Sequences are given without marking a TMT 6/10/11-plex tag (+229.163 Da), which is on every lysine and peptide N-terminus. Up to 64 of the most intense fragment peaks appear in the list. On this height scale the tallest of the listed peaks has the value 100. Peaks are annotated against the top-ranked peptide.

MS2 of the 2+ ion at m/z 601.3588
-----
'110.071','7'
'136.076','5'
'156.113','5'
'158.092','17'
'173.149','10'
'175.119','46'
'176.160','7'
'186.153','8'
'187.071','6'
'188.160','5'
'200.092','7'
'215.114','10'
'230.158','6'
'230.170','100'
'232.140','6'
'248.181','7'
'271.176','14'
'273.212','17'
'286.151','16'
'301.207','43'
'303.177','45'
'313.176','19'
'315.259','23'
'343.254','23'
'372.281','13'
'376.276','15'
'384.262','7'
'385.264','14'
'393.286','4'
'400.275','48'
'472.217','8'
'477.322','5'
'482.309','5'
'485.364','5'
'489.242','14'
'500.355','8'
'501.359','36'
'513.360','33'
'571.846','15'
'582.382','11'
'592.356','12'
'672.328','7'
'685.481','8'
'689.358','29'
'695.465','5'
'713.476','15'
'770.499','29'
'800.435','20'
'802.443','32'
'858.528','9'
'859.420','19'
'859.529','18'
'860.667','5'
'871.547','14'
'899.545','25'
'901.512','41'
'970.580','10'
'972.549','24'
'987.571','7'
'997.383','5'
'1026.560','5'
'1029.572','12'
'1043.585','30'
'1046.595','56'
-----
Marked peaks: 175.119 [y(1)], 232.140 [y(2)], 303.177 [y(3)], 489.242 [y(5)], 689.358 [y(7)], 802.443 [y(8)], 901.512 [y(9)], 301.207 [b(1)], 400.275 [b(2)], 513.360 [b(3)], 713.476 [b(5)], 770.499 [b(6)], 899.545 [b(7)], 970.580 [b(8)], 158.092 [y(1)-NH3], 215.114 [y(2)-NH3], 286.151 [y(3)-NH3], 472.217 [y(5)-NH3], 672.328 [y(7)-NH3], 582.382 [b(4)-H2O], 695.465 [b(5)-H2O], 273.212 [a(1)], 372.281 [a(2)], 485.364 [a(3)], 685.481 [a(5)], 871.547 [a(7)], 592.356 [p-H2O^2], 187.071 [int. GE], 230.170 [intact tag]
Suggested sequence: AVISIGEAGR (firm, 99%)
Modified residues: only the fixed ones; Elemental formula: C49[13C]4H93N14[15N]O16; Calculated mass: 1200.7029 Da; Precursor mass error: +0.1 ppm; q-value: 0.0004

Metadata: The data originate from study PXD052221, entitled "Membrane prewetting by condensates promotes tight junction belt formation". Sample species: Canis lupus familiaris. The proteins underwent trypsin digestion. Data acquired on Orbitrap Fusion Lumos.